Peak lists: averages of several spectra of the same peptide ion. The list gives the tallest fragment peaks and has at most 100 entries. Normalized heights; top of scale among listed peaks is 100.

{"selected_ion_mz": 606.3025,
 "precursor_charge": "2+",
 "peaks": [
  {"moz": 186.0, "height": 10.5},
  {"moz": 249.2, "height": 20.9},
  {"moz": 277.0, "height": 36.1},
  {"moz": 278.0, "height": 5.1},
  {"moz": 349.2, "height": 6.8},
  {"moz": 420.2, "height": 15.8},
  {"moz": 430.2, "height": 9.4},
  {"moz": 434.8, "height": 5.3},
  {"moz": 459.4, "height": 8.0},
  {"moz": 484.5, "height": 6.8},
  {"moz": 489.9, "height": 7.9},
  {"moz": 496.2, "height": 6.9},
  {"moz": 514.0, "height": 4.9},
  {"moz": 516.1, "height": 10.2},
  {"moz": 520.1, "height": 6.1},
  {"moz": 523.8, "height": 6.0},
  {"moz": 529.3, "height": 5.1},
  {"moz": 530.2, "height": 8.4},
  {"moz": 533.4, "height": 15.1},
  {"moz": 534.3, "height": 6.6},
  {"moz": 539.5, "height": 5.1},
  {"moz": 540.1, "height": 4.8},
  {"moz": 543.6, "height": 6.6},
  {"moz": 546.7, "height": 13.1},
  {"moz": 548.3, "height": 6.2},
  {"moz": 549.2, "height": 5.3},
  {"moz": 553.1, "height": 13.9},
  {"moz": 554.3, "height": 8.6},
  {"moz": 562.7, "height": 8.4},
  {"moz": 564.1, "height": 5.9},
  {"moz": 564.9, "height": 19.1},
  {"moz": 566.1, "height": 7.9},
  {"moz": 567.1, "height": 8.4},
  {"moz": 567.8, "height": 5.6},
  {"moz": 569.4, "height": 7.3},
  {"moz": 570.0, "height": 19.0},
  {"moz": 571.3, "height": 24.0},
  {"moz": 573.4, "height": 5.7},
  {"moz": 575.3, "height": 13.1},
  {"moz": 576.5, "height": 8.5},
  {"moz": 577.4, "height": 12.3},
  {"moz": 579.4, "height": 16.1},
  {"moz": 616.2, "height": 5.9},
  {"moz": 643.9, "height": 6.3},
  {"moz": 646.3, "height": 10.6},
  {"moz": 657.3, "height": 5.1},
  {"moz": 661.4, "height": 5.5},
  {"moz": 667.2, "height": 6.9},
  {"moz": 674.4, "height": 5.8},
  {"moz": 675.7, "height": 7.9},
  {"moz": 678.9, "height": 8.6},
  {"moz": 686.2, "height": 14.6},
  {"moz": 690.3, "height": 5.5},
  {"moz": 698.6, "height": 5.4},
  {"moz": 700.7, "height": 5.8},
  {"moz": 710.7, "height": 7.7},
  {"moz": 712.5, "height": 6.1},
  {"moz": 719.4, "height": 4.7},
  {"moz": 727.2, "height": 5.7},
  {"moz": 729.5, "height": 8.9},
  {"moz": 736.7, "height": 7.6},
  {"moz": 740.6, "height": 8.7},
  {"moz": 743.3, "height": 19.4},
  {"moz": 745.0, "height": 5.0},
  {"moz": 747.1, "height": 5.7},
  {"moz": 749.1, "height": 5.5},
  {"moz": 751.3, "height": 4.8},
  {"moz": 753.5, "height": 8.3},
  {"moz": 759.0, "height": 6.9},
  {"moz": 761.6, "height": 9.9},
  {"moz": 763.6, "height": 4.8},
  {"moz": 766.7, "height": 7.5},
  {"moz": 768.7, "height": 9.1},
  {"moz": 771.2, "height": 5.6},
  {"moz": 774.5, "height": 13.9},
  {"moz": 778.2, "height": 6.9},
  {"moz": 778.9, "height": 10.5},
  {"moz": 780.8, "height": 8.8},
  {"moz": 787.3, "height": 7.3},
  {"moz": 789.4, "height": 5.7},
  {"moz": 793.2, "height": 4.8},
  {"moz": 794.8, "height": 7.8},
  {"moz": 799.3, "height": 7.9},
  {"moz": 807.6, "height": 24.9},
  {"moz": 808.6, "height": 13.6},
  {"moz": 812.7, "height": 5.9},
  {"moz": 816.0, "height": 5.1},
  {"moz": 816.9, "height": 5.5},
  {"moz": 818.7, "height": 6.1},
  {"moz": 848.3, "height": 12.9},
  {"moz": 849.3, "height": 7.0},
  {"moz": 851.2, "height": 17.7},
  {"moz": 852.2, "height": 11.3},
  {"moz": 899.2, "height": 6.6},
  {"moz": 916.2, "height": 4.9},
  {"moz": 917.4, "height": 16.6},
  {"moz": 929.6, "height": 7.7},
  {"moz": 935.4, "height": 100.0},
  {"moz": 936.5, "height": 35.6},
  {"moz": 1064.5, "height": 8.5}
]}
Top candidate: FESSDIIAAMK (confidence 99%)
Mods: none; Monoisotopic mass: 1210.5904 Da; Bonds covered: 6 of 10; Source protein: Aminopeptidase 1 (ape1, Q9USX1); Stretches of unproven order: S4-D5, A9-K11
Annotated peaks: 277.0 = b_2 | 349.2 = y_3 | 420.2 = y_4 | 646.3 = y_6 | 743.3 = y_7-H2O | 848.3 = y_8 | 849.3 = y_8 isotope | 917.4 = y_9-H2O | 935.4 = y_9 | 936.5 = y_9 isotope | 1064.5 = y_10

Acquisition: Source organism: Schizosaccharomyces pombe. Fragmentation type: CID. MS2 resolution: low (0.5 m/z tolerance).